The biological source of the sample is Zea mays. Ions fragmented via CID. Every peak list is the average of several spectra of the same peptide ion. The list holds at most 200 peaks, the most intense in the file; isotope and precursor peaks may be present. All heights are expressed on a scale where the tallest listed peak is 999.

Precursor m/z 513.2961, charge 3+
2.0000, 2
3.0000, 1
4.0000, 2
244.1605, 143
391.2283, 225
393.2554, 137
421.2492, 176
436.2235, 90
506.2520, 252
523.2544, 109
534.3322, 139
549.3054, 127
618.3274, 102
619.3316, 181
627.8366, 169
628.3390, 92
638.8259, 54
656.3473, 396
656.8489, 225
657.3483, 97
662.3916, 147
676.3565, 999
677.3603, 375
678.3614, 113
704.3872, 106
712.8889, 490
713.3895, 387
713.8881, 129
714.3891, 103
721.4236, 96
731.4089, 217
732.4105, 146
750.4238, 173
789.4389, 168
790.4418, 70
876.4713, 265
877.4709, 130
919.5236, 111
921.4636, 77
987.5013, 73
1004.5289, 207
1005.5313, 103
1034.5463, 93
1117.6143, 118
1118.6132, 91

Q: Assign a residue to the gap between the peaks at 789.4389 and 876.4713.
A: Delta = 87.0324; match: serine (S) (residue mass 87.0320).

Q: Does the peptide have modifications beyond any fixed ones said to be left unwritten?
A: Yes, it carries deamidation on N11.

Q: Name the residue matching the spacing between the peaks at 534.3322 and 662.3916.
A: Measured gap 128.0594 versus residue mass 128.0586: a match to glutamine (Q).

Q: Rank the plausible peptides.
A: {"LLGHLQSLGLN[Deamidated]FPK": 0.99}

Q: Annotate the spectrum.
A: y2 244.1605, y3 391.2283, a4 393.2554, b4 421.2492, internal GHLQ 436.2235, y4 506.2520, b5 534.3322, y5 619.3316, y11(2+) 627.8366, y11(2+) M+1 628.3390, y12(2+) 656.3473, y12(2+) M+1 656.8489, y12(2+) M+2 657.3483, b6 662.3916, y6 676.3565, y6 M+1 677.3603, y6 M+2 678.3614, y13(2+) 712.8889, y13(2+) M+1 713.3895, y13(2+) M+2 713.8881, y13(2+) M+3 714.3891, b7-18 731.4089, b7-18 M+1 732.4105, y7 789.4389, y7 M+1 790.4418, y8 876.4713, y8 M+1 877.4709, b9 919.5236, y9-17 987.5013, y9 1004.5289, y9 M+1 1005.5313, y10 1117.6143, y10 M+1 1118.6132

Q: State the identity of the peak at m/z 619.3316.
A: m/z 619.3316 represents y5, namely the last 5 residues (LNFPK), charge 1+.

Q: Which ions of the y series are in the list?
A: y2, y3, y4, y5, y6, y7, y8, y9, y10, y11, y12 and y13.

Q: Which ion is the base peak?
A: Identity of m/z 676.3565: y6 - the last 6 residues (GLNFPK), charge 1+.